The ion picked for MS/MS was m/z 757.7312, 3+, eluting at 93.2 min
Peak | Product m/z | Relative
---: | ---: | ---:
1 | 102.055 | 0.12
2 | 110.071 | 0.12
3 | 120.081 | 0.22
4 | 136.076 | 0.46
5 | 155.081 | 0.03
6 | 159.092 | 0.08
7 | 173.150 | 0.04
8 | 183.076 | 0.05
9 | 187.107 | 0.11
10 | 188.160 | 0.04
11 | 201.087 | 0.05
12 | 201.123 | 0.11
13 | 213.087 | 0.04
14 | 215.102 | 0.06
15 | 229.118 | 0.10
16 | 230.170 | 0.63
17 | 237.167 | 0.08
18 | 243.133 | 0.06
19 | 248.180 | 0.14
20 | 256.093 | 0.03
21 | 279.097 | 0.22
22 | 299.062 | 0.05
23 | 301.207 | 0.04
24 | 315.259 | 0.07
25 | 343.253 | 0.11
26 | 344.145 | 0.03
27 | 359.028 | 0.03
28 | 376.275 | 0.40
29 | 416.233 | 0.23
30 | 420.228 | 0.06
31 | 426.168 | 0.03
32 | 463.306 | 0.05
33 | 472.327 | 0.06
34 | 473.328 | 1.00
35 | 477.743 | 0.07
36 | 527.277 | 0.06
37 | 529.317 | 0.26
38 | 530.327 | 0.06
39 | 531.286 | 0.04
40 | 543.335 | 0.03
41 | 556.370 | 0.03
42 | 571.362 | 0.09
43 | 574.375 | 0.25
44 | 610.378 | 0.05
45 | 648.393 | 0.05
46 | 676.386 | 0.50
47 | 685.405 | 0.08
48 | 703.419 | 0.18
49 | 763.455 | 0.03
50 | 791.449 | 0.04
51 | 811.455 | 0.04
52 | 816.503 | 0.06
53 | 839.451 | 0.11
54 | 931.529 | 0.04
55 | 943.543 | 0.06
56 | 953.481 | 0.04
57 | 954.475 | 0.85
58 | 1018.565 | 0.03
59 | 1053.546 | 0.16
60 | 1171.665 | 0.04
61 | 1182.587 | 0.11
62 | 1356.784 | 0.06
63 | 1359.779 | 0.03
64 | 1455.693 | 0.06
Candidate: (+229.16)-ADLFYDVEASDLETPK(+229.16)
Assignment confidence: near certain, 99%
Modifications: a TMT 6/10/11-plex tag on the N-terminus and a TMT 6/10/11-plex tag on K16
Elemental formula: C97[13C]8H161N19[15N]2O34
Matched intensity: 80%
Bonds covered: 15 of 15
Precursor neutral mass: 2270.172 Da
Order not fixed by the main ion series: none
Matched peaks: 102.055 imm E; 120.081 imm F; 136.076 imm Y; 183.076 internal EA-H2O; 187.107 internal DV-CO; 201.087 internal EA; 201.123 internal DL-CO; 215.102 internal DV; 229.118 internal DL; 230.170 whole tag; 237.167 y2²⁺; 243.133 internal LE; 279.097 internal YD; 301.207 b1; 344.145 internal DVE; 376.275 y1; 416.233 b2; 426.168 internal FYD; 473.328 y2; 529.317 b3; 556.370 y3-H2O; 574.375 y3; 648.393 a4; 676.386 b4; 685.405 y4-H2O; 703.419 y4; 811.455 a5; 816.503 y5; 839.451 b5; 931.529 y6; 954.475 b6; 1018.565 y7; 1053.546 b7; 1182.587 b8; 1455.693 b11

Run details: Species: Bos taurus. Sample conditions: strain: Holstein; material: blood plasma. The digestion used trypsin. Measurements were performed with Q Exactive Plus as the instrument.